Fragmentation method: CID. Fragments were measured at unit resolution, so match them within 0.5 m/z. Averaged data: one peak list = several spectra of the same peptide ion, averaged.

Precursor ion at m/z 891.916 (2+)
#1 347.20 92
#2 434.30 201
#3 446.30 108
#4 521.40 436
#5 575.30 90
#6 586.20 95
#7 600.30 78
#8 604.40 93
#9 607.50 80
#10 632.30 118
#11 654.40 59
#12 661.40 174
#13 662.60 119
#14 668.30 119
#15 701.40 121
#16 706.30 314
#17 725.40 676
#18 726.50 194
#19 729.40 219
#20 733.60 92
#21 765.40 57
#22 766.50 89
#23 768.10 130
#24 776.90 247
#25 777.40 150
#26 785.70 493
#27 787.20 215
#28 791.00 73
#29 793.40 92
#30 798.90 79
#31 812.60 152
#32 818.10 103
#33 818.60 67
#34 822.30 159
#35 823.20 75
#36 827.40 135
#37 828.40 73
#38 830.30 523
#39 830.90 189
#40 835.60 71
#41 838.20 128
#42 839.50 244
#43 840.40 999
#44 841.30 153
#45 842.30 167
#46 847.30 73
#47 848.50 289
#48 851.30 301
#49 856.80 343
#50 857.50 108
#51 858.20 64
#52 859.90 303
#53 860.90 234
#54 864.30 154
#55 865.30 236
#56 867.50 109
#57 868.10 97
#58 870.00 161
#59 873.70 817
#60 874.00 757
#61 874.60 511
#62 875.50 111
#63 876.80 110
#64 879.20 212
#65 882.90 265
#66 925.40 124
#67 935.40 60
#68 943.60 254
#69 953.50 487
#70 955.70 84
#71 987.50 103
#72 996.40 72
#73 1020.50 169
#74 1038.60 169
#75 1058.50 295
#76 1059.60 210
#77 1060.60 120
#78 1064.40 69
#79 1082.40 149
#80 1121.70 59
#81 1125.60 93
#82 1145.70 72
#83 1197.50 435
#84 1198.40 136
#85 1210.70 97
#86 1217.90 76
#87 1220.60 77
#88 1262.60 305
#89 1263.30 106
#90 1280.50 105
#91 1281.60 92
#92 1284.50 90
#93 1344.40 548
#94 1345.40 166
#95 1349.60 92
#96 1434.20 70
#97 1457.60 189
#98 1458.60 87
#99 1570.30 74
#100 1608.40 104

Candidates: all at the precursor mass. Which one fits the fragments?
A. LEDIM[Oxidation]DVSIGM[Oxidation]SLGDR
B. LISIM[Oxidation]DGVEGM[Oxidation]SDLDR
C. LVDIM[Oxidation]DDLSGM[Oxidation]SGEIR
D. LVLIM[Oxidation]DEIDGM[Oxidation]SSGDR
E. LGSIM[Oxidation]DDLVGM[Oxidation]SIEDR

Candidate D, LVLIM[Oxidation]DEIDGM[Oxidation]SSGDR.

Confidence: very high
Ions assigned: 840.40 = y8; 725.40 = y7; 1344.40 = y12; 830.30 = b7; 785.70 = y14^2; 953.50 = y9; 521.40 = y5; 1197.50 = y11; 1262.60 = b11; 1058.50 = b9; 882.90 = precursor-H2O^2; 943.60 = b8; 729.40 = y13^2; 1059.60 = b9 M+1; 434.30 = y4; 726.50 = y7 M+1; 1457.60 = y13; 1345.40 = y12 M+1; 841.30 = y8 M+1; 812.60 = b7-H2O; 1082.40 = y10; 1198.40 = y11 M+1; 701.40 = b6; 668.30 = y6; 586.20 = b5; 1349.60 = b12; 347.20 = y3; 1458.60 = y13 M+1; 835.60 = y15^2; 1064.40 = y10-H2O; 935.40 = y9-H2O